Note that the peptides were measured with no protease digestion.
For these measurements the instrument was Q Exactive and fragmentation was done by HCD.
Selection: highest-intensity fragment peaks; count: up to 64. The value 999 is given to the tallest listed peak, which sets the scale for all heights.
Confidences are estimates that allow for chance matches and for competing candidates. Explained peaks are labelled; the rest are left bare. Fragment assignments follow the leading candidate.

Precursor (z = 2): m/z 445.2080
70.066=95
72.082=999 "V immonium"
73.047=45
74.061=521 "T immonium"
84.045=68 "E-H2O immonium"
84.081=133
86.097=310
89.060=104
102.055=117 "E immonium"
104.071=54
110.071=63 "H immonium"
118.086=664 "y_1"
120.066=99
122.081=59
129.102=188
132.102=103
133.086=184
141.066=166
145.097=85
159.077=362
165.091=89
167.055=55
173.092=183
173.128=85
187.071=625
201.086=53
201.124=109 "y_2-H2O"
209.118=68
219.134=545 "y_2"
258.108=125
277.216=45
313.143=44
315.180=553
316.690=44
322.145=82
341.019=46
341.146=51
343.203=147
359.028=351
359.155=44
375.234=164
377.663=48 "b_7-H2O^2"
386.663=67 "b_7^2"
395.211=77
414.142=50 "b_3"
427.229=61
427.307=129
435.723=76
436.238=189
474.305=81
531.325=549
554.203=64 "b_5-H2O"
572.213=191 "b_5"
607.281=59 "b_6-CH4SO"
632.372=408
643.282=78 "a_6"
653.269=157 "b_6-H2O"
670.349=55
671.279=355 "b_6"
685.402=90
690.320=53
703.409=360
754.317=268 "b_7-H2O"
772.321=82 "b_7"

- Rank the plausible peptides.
  M[Oxidation]EHGTVTV (95%)

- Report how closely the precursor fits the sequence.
  That is an error of +0.4 ppm, since the calculated m/z is 445.2078.

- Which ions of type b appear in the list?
  b3, b5, b6 and b7.